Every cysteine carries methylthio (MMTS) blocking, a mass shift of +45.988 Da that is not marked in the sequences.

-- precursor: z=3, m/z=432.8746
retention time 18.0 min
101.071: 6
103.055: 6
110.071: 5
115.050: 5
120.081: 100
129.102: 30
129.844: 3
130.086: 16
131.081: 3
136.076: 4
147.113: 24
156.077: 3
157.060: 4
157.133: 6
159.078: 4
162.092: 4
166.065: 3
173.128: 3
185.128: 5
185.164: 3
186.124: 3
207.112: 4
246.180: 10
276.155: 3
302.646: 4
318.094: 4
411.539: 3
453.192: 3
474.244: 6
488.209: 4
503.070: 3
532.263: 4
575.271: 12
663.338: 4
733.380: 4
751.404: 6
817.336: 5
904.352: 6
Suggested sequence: FSDDVSRDEVK
Estimated confidence: 99%
Elemental formula: C54H85N15O22
Precursor error: +2.0 ppm
Intensity explained: 66%
Organism: Diaphorina citri
Observed mass: 1295.602 Da
Assigned peaks: {"immonium F": 120.081, "y1-H2O": 129.102, "y1-NH3": 130.086, "y1": 147.113, "a2": 207.112, "y2": 246.180, "int. SDD": 318.094, "y8++": 474.244, "int. SRDE": 488.209, "y10++": 575.271, "y6": 733.380}

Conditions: Organism: Diaphorina citri. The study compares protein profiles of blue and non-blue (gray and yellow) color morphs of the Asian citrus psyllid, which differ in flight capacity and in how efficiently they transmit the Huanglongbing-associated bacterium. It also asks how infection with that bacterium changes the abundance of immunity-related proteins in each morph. Whole psyllids cryoground, TCA/acetone precipitation, urea/TEAB resuspension, DTT reduction, MMTS alkylation, trypsin digestion, MCX SPE cleanup; LC-MS/MS on a Q Exactive. The digest was prepared with trypsin. Which instrument? Q Exactive.